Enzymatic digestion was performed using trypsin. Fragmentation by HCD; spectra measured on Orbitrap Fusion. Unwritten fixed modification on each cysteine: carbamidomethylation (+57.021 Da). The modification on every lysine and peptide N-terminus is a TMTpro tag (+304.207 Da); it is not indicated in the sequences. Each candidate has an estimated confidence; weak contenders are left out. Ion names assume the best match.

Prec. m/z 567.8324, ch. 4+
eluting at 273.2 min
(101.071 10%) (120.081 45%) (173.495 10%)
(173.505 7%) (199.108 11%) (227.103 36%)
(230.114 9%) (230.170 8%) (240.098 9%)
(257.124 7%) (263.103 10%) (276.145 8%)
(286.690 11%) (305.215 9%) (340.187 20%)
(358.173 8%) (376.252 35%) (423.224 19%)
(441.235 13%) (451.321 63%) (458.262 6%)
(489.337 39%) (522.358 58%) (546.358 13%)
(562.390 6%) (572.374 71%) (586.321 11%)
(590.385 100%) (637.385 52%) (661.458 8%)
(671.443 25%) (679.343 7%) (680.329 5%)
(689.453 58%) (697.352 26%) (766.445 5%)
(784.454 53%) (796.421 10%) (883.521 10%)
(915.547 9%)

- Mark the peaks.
  imm Q 101.07
imm F 120.08
int(PE-CO) 199.11
int(PE) 227.10
int(TQ) 230.11
int(QQ) 257.12
int(FD) 263.10
tag ion 305.22
int(PEL) 340.19
int(TQQ) 358.17
b1 376.25
int(PELT) 441.24
y1 451.32
b2 489.34
y2 522.36
a3 562.39
b3-H2O 572.37
b3 590.39
y3 637.39
a4 661.46
b4-H2O 671.44
b4 689.45
int(PELTQQ) 697.35
y4-H2O 766.45
y4 784.45
y5 883.52
b6 915.55

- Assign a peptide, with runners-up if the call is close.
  {"ALTVPELTQQVFDAK": "99%"}